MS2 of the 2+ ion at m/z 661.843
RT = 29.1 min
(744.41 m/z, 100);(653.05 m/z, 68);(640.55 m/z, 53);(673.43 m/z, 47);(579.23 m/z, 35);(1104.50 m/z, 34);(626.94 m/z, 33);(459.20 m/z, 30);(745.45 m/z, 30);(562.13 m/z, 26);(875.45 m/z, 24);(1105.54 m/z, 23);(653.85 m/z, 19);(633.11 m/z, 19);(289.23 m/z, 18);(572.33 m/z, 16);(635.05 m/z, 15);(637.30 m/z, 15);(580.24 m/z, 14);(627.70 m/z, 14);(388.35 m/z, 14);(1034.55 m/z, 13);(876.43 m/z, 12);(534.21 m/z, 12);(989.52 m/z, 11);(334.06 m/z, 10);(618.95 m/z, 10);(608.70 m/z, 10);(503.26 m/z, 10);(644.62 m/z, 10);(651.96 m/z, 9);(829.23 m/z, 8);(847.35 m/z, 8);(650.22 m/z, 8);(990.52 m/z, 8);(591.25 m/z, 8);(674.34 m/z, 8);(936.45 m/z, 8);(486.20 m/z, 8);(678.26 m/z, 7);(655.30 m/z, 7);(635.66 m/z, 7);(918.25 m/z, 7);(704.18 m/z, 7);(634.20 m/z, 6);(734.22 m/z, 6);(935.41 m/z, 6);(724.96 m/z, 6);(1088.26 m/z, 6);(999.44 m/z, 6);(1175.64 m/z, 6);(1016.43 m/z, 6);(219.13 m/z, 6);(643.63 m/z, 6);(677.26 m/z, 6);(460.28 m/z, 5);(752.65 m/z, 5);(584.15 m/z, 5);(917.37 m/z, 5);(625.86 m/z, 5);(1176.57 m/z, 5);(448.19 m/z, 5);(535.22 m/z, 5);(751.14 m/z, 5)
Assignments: 219.13 b2, 289.23 y3, 334.06 b3, 388.35 y4, 448.19 b4, 459.20 y5, 460.28 y5 13C, 562.13 b5-NH3, 572.33 y6, 579.23 b5, 580.24 b5 13C, 650.22 b6, 653.05 p-H2O(2+), 673.43 y7, 674.34 y7 13C, 734.22 b7-NH3, 744.41 y8, 745.45 y8 13C, 847.35 b8-NH3, 875.45 y9, 876.43 y9 13C, 917.37 b9-H2O, 935.41 b9, 989.52 y10, 990.52 y10 13C, 1016.43 b10-H2O, 1034.55 b10, 1104.50 y11, 1105.54 b11, 1175.64 y12, 1176.57 b12
Candidate peptides:
1. FADNMATIAVAAK: 0.99
Modifications: none
Formula: C58H95N15O18S
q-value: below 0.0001
Precursor neutral mass: 1321.671 Da

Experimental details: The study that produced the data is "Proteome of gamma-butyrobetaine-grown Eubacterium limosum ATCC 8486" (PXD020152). Species: Eubacterium limosum. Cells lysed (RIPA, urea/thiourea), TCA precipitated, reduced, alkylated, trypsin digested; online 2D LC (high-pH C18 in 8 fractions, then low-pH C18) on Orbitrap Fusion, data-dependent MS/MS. The sample: strain: ATCC 8486; genome: CP019962.1; material: cells; treatment: gamma-butyrobetaine as growth substrate; dose: 50 mM; medium: defined anaerobic low salt medium. Peptides were generated by digestion with trypsin. For these measurements the instrument was Orbitrap Fusion. Fragment m/z values are accurate only to about 0.5.